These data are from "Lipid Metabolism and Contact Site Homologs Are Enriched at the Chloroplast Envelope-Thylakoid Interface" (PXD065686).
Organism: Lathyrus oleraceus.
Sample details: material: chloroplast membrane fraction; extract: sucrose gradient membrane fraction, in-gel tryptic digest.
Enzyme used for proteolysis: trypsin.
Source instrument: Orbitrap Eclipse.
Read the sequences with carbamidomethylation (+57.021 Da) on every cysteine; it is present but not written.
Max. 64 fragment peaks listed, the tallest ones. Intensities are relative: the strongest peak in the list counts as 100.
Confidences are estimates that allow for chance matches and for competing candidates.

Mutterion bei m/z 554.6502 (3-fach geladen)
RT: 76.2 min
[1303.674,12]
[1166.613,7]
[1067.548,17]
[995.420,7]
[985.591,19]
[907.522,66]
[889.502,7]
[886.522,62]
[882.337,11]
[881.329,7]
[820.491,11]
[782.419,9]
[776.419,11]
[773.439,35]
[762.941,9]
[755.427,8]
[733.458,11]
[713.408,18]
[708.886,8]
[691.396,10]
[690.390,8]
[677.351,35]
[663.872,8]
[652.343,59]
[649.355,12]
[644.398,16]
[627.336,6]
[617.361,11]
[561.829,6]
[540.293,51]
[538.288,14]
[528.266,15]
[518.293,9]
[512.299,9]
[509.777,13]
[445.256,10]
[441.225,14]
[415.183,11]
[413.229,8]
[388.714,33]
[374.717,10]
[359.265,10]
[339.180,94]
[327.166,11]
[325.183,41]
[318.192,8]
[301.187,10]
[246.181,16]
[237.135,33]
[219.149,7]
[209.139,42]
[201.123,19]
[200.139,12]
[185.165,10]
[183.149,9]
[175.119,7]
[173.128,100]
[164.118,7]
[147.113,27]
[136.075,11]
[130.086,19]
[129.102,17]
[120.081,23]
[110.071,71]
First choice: HVVFGHVIEGLDIVK (99%)
Modifications: none; Molecular formula: C78H124N20O20; Theoretical neutral mass: 1660.9301 Da; Matched intensity: 64%; Cleavages seen: 12 of 14; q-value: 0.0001; From protein: Peptidyl-prolyl cis-trans isomerase (KIW84_064279, A0A9D4WB51); Species: Pisum sativum; Neutral mass: 1660.929 Da; Residues whose order the peaks leave open: F4-G5, L11-D12
Matched peaks: imm H = 110.071, imm F = 120.081, y1-18 = 129.102, y1-17 = 130.086, y1 = 147.113, a2 = 209.139, b2 = 237.135, y2 = 246.181, b3-18 = 318.192, b6^2 = 339.180, y3 = 359.265, b7^2 = 388.714, EGLD internal = 415.183, VFGH internal = 441.225, b8^2 = 445.256, b9^2 = 509.777, a5 = 512.299, b10^2 = 538.288, b5 = 540.293, y10^2 = 561.829, y6 = 644.398, a6 = 649.355, b12^2 = 652.343, y12^2 = 663.872, b6 = 677.351, b13^2 = 708.886, y13^2 = 713.408, y7-18 = 755.427, y14^2 = 762.941, y7 = 773.439, b7 = 776.419, y8 = 886.522, b8 = 889.502, y9 = 985.591, b12 = 1303.674